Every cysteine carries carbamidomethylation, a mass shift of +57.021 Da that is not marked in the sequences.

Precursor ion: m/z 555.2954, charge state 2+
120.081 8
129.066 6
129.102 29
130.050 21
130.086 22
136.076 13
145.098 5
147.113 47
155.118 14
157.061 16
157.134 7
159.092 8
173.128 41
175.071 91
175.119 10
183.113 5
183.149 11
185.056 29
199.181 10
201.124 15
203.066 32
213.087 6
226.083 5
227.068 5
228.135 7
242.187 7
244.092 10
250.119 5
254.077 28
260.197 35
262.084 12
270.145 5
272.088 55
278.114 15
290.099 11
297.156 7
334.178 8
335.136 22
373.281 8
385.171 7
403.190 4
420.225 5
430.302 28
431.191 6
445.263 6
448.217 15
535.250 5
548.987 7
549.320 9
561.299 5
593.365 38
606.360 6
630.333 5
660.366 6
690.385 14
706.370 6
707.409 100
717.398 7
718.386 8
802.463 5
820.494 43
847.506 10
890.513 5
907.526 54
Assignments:
707.409: y6
175.071: a2
272.088: b3-H2O
907.526: y8
147.113: y1
820.494: y7
173.128: int SL-CO
593.365: y5
260.197: y2
203.066: b2
185.056: b2-H2O
129.102: y1-H2O
430.302: y4
130.086: y1-NH3
335.136: int NYG
448.217: int LNYG
278.114: int NY
201.124: int SL
690.385: y6-NH3
136.076: imm Y
290.099: b3
373.281: y3
334.178: int YGI
242.187: y2-H2O
228.135: int LN
385.171: b4-H2O
445.263: y8-H2O 2+
183.113: int SL-H2O
250.119: int NY-CO
Suggested sequence: DSSLNYGILK
Estimated probability: 99%
Mods: none; Chemical formula: C49H80N12O17; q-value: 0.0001; Protein match: Complement component c3-1 (C3, F8R8R0); Residues: 908-917; Organism: Dicentrarchus labrax; Precursor neutral mass: 1108.576 Da; Order not shown by the fragments: D1-S2

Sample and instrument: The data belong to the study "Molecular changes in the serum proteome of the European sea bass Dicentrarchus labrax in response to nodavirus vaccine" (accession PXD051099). The sample derives from Dicentrarchus labrax. Sample details: material: blood serum. Peptides were generated by digestion with trypsin. Measurements were performed with Orbitrap Exploris 480 as the instrument.